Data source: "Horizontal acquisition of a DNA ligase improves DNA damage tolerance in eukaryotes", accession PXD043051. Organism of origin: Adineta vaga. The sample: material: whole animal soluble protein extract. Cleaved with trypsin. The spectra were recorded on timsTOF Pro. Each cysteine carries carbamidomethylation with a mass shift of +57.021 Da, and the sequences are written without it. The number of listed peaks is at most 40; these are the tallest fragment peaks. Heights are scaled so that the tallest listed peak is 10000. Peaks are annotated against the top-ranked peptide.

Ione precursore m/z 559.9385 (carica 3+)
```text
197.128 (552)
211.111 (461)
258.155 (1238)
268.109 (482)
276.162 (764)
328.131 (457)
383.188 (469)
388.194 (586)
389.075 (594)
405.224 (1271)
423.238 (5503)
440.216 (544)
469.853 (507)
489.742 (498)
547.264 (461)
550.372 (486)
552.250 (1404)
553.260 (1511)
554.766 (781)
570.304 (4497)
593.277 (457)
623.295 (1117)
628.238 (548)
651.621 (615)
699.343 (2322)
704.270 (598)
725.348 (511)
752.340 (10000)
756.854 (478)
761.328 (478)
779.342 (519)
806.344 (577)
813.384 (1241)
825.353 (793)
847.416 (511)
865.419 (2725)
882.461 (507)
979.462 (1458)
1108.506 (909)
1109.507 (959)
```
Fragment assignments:
m/z 258.16: y_2-H2O
m/z 276.16: y_2
m/z 405.22: y_3-H2O
m/z 423.24: y_3
m/z 552.25: b_5
m/z 554.77: b_10^2
m/z 570.30: y_4
m/z 623.30: b_6
m/z 699.34: y_5
m/z 752.34: b_7
m/z 813.38: y_6
m/z 847.42: b_8-H2O
m/z 865.42: b_8
m/z 979.46: b_9
m/z 1108.51: b_10
m/z 1109.51: y_9-NH3
Call: [Glu->pyro-Glu]-EGVFHAELNEFFTR
Match probability: 0.65
Observed mass: 1676.794 Da